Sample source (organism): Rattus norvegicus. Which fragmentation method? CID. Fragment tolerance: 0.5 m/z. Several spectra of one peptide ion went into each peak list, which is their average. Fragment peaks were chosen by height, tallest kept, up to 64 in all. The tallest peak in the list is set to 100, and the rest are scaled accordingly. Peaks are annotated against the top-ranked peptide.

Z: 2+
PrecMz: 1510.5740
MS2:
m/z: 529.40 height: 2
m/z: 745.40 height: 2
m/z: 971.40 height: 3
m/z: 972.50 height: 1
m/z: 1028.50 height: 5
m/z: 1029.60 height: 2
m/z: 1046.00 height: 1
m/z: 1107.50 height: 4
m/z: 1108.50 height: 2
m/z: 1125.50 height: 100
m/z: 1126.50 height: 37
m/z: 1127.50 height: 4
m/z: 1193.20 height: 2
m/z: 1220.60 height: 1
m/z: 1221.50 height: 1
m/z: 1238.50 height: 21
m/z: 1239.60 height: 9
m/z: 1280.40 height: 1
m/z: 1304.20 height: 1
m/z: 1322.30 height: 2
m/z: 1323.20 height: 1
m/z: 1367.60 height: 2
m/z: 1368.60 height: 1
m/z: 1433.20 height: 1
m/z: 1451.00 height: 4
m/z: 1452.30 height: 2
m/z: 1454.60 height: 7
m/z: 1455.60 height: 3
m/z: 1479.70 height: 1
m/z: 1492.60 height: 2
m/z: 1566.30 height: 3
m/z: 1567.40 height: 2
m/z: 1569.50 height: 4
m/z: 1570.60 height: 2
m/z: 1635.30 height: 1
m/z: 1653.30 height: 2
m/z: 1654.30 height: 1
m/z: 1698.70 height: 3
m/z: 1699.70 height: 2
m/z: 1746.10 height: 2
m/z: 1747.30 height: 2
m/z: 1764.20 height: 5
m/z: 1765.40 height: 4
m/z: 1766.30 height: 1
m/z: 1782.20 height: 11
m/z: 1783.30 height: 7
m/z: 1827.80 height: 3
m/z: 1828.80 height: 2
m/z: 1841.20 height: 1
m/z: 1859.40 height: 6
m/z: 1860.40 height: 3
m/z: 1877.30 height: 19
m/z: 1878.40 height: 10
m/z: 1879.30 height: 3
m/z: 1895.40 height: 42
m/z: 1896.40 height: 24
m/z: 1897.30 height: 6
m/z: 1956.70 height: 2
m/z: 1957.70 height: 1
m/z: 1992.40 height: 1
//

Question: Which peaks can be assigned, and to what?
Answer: y5 (529.40); y7 +SE (745.40); y9 +PE (971.40); y10 +G (1028.50); y11 +P (1125.50); y12 +L (1238.50); y14 +SE (1454.60); y15 +D (1569.50); y16 +E (1698.70); y17 +E (1827.80); b11 (1322.30); b13 +ED (1566.30); b14 +S (1653.30); b15 +E (1782.20); b16 +L (1895.40); y11-H2O (1107.50); b15-H2O (1764.20); b16-H2O (1877.30); y9 isotope (972.50); y10 isotope (1029.60); y11 isotope (1126.50); y12 isotope (1239.60); b11 isotope (1323.20); y14 isotope (1455.60); b13 isotope (1567.40); y15 isotope (1570.60); b14 isotope (1654.30); y16 isotope (1699.70); b15 isotope (1783.30); y17 isotope (1828.80); b16-H2O isotope (1878.40); b16 isotope (1896.40)

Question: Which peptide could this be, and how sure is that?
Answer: {"DDDDDEDDEEEEDSELPGPESETPGVR": 0.99}

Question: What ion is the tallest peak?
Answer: That peak, m/z 1125.50, is y11: the last 11 residues (PGPESETPGVR), charge 1+.

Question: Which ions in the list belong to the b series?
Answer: b11, b13, b14, b15 and b16.

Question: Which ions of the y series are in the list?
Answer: y5, y7, y9, y10, y11, y12, y14, y15, y16 and y17.

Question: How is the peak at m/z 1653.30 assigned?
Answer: m/z 1653.30, ion b14, the first 14 residues (DDDDDEDDEEEEDS), charge 1+.